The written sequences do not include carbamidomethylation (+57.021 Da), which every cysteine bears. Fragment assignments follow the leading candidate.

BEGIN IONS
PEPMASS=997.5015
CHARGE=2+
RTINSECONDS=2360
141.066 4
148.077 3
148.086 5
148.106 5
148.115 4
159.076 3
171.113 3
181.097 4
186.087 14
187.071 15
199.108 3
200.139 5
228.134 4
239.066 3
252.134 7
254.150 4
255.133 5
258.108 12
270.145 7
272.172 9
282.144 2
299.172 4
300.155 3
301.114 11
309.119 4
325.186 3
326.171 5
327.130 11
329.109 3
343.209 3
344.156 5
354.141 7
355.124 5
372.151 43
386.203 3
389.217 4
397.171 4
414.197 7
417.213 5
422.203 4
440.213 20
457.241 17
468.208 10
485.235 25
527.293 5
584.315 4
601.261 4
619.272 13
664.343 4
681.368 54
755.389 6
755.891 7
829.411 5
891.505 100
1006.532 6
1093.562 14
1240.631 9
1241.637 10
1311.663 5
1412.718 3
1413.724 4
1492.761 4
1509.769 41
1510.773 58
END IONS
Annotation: 272.172 [y2]; 343.209 [y3]; 527.293 [y5]; 584.315 [y6]; 681.368 [y7]; 891.505 [y9]; 1006.532 [y10]; 1093.562 [y11]; 1240.631 [y12]; 1311.663 [y13]; 1412.718 [y14]; 1509.769 [y15]; 755.389 [y15 2+]; 187.071 [b2]; 258.108 [b3]; 372.151 [b4]; 485.235 [b5]; 664.343 [y7-NH3]; 354.141 [b4-H2O]; 355.124 [b4-NH3]; 468.208 [b5-NH3]; 159.076 [a2]; 344.156 [a4]; 457.241 [a5]; 171.113 [int(PT-CO)]; 181.097 [int(PT-H2O)]; 186.087 [int(AN)]; 199.108 [int(PT)]; 200.139 [int(NI-CO)]; 228.134 [int(NI)]; 252.134 [int(PGP)]; 270.145 [int(PTA)]; 299.172 [int(ANI)]; 301.114 [int(DAN)]; 325.186 [int(NIP)]; 326.171 [int(DPL)]; 414.197 [int(DANI)]; 417.213 [int(PTAF)]; 619.272 [int(PTAFSD)]; 755.891 [y15 2+ iso1]; 1241.637 [y12 iso1]; 1413.724 [y14 iso1]; 1510.773 [y15 iso1]
Match: ADANIPTAFSDPLPGPSAPR (99%)
Modified residues: none
Calculated mass: 1992.9905 Da
Precursor mass error: -1.0 ppm
Backbone bonds with an ion: 15 of 19
Residues the ladder does not order: A1-D2, P12-L13, P16-S17, P19-R20

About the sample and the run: The digesting enzyme was trypsin. Instrument for these spectra: Orbitrap Fusion.